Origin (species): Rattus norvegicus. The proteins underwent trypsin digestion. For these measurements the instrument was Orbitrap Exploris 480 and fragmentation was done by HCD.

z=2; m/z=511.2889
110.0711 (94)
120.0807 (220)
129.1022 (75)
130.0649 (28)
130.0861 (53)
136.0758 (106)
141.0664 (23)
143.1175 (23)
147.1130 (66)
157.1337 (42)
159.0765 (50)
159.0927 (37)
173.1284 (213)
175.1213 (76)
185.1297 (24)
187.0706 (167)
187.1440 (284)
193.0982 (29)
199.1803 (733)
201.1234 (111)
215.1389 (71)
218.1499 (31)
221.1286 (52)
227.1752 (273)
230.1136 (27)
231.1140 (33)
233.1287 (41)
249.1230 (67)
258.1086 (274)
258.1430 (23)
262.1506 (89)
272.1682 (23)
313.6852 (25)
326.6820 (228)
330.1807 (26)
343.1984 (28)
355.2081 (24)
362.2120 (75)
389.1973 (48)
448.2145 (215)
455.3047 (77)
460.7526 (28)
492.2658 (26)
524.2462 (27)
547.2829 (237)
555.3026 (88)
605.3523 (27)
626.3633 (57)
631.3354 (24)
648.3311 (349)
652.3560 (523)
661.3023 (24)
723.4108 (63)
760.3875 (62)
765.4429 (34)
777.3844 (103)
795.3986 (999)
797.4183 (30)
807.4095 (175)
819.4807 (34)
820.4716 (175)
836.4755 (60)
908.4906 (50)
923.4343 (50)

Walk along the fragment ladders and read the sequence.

The neutral mass of the precursor (m/z 511.2889, 2+) is 1020.563 Da.

With water plus a proton (19.018) as the starting point, the y ladder from the C-terminus reads:
y1 175.1213: +156.1035 = R
y2 262.1506: +87.0293 = S
y 448.2145: +186.0639 = perhaps W, or A + D, or E + G (order unknown)
y 547.2829: +99.0684 = V
y 648.3311: +101.0482 = T
y 795.3986: +147.0675 = F
y 908.4906: +113.0920 = L/I
MH+ minus the last y ion: 113.08 = L/I

That gives LLFTV(186.0639 Da)SR; these steps do not settle the rest. Read L as L or I.

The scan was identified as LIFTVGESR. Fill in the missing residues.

186.0639: GE, 186.064 by calculation
Its calculated mass is 1020.560 Da, and the precursor gives 1020.563.

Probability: 99%
Fragment annotation: immonium F (120.08), int. GE-CO (159.08), int. TV-CO (173.13), y1 (175.12), int. GE (187.07), a2 (199.18), int. TV (201.12), int. FT-CO (221.13), b2 (227.18), int. FT-H2O (231.11), int. FT (249.12), int. TVG (258.14), y2 (262.15), y7-H2O^2 (389.20), y4 (448.21), y5 (547.28), y6 (648.33), y7-H2O (777.38), y7 (795.40), y8 (908.49)